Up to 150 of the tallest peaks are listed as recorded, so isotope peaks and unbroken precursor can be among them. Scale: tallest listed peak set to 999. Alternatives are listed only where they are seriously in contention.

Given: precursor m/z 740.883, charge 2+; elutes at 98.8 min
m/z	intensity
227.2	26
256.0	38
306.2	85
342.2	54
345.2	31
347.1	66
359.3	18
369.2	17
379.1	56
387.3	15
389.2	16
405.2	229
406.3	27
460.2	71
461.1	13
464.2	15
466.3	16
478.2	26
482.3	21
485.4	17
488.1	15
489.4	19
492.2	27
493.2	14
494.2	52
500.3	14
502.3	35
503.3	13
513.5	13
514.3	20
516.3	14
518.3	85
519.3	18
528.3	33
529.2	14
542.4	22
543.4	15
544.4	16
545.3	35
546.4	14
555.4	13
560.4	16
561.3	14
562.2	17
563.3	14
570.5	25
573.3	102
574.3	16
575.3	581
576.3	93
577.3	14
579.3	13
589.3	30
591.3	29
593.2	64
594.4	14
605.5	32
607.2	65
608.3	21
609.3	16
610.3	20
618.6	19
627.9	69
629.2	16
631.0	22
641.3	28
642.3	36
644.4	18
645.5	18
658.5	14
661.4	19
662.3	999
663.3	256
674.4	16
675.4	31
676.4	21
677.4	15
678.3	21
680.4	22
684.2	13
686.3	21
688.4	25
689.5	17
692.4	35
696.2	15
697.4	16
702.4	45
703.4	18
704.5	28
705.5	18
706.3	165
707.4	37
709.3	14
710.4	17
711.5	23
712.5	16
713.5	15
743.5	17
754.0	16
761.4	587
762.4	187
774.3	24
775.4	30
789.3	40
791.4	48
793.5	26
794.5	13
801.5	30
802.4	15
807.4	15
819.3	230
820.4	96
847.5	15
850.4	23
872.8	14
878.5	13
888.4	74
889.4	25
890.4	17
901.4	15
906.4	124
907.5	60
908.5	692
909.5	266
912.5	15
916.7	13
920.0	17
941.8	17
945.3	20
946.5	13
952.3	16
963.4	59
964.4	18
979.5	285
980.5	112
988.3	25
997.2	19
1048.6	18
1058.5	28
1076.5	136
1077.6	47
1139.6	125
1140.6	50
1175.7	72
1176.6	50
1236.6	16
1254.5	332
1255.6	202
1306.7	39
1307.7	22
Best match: LIDC[Carbamidomethyl]AFVSGIVMR (99%)
Modifications: carbamidomethylation on C4 | Chemical formula: C65H109N17O18S2 | Explained intensity: 72% | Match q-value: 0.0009 | Observed mass: 1479.751 Da | Residues whose order the peaks leave open: none
Assignments: b2 227.2, y2 306.2, b3 342.2, y3 405.2, y3 iso1 406.3, b4 502.3, b4 iso1 503.3, y4 518.3, y4 iso1 519.3, a5 545.3, b5 573.3, b5 iso1 574.3, y5 575.3, y5 iso1 576.3, y6 662.3, y6 iso1 663.3, a6 692.4, y7 761.4, y7 iso1 762.4, a7 791.4, b7 819.3, b7 iso1 820.4, b8-H2O 888.4, b8-H2O iso1 889.4, b8 906.4, b8 iso1 907.5, y8 908.5, y8 iso1 909.5, b9 963.4, b9 iso1 964.4, y9 979.5, y9 iso1 980.5, b10-H2O 1058.5, b10 1076.5, b10 iso1 1077.6, y10 1139.6, y10 iso1 1140.6, b11 1175.7, b11 iso1 1176.6, y11 1254.5, y11 iso1 1255.6, b12 1306.7, b12 iso1 1307.7

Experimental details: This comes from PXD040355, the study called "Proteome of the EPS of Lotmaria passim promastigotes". Late-log promastigotes were incubated 16 h in serum-free BHT. The supernatant was filtered and ultracentrifuged at 100,000 x g. The pellet was concentrated by short SDS-PAGE, in-gel trypsin digested, desalted on C18, and analysed by reversed-phase LC-MS/MS on an LTQ Orbitrap Velos. Conditions of this sample: organism: Lotmaria passim; material: extracellular polymeric substances with extracellular vesicles from promastigotes; time: late-log phase; extract: 100,000 x g ultracentrifugation pellet, in-gel trypsin digest. Enzyme: trypsin. Spectra were recorded on LTQ Orbitrap Velos using CID fragmentation. Fragment masses are of low resolution, good to about 0.5 m/z.